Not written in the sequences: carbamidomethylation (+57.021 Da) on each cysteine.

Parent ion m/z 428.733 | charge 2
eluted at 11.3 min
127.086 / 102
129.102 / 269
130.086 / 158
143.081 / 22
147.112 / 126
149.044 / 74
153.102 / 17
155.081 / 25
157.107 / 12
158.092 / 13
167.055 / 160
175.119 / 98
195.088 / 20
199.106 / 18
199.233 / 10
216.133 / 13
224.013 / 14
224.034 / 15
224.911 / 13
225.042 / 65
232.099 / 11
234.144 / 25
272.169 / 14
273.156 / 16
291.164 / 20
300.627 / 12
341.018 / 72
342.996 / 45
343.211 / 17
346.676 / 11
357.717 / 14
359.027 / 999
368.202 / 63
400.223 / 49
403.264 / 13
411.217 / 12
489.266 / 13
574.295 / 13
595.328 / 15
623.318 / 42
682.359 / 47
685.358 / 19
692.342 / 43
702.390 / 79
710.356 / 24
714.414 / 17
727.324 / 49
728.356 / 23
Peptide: GPGRPTGSK (confidence 99%)
Modifications: none
Calculated monoisotopic mass: 855.4563 Da
Share of listed intensity explained: 38%
Backbone bonds with an ion: 6 of 8
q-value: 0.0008
Source protein: High mobility group protein B2 (Hmgb2, P30681)
Protein's organism: Mus musculus
Precursor neutral mass: 855.451 Da
Marked peaks:
147.112 y1
234.144 y2
291.164 y3
489.266 y5
702.390 y7
400.223 y8++
155.081 b2
368.202 b4
623.318 b7
710.356 b8
129.102 y1-H2O
130.086 y1-NH3
216.133 y2-H2O
273.156 y3-H2O
685.358 y7-NH3
692.342 b8-H2O
346.676 b8-H2O++
127.086 a2
595.328 a7
682.359 a8

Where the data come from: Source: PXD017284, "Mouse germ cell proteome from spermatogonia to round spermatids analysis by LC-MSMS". Taxon: Mus musculus. Experimental condition: material: male germ cells; fraction: fraction 2. The protein sample was treated with trypsin for digestion. Spectra were acquired by HCD fragmentation; the instrument was Q Exactive HF.